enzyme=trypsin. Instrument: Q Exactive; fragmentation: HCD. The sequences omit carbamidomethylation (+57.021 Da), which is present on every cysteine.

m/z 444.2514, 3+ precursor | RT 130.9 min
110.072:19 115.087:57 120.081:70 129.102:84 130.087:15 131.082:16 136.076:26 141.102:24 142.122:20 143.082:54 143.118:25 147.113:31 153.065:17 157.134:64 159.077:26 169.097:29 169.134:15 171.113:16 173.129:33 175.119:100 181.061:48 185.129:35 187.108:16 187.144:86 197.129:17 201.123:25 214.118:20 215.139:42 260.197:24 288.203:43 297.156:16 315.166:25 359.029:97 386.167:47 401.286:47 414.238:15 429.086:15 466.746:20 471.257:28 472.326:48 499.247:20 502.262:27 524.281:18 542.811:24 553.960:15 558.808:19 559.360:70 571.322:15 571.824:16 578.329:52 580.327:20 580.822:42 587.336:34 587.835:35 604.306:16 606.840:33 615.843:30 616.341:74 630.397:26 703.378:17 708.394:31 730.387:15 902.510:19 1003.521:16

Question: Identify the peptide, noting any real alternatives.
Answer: LTIATTHFGELK - 99%

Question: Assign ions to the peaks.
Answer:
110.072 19 imm. H
115.087 57 n/a
120.081 70 imm. F
129.102 84 y1-18
130.087 15 y1-17
131.082 16 n/a
136.076 26 n/a
141.102 24 n/a
142.122 20 n/a
143.082 54 n/a
143.118 25 n/a
147.113 31 y1
153.065 17 n/a
157.134 64 n/a
159.077 26 n/a
169.097 29 n/a
169.134 15 n/a
171.113 16 n/a
173.129 33 n/a
175.119 100 n/a
181.061 48 n/a
185.129 35 n/a
187.108 16 n/a
187.144 86 a2
197.129 17 b2-18
201.123 25 n/a
214.118 20 n/a
215.139 42 b2
260.197 24 y2
288.203 43 n/a
297.156 16 n/a
315.166 25 n/a
359.029 97 n/a
386.167 47 n/a
401.286 47 n/a
414.238 15 n/a
429.086 15 n/a
466.746 20 y8(2+)
471.257 28 n/a
472.326 48 n/a
499.247 20 n/a
502.262 27 y9(2+)
524.281 18 n/a
542.811 24 n/a
553.960 15 n/a
558.808 19 y10(2+)
559.360 70 n/a
571.322 15 n/a
571.824 16 n/a
578.329 52 n/a
580.327 20 n/a
580.822 42 n/a
587.336 34 n/a
587.835 35 n/a
604.306 16 n/a
606.840 33 n/a
615.843 30 n/a
616.341 74 n/a
630.397 26 n/a
703.378 17 n/a
708.394 31 n/a
730.387 15 y6
902.510 19 n/a
1003.521 16 y9
Likely also present: AAATISANASAIIR, charge 3, m/z 443.92; its peaks: b2 143.082, y1 175.119, b3 214.118, y2 288.203, b4 315.166, y3 401.286, y4 472.326, y5 559.360, y6 630.397, y9 902.510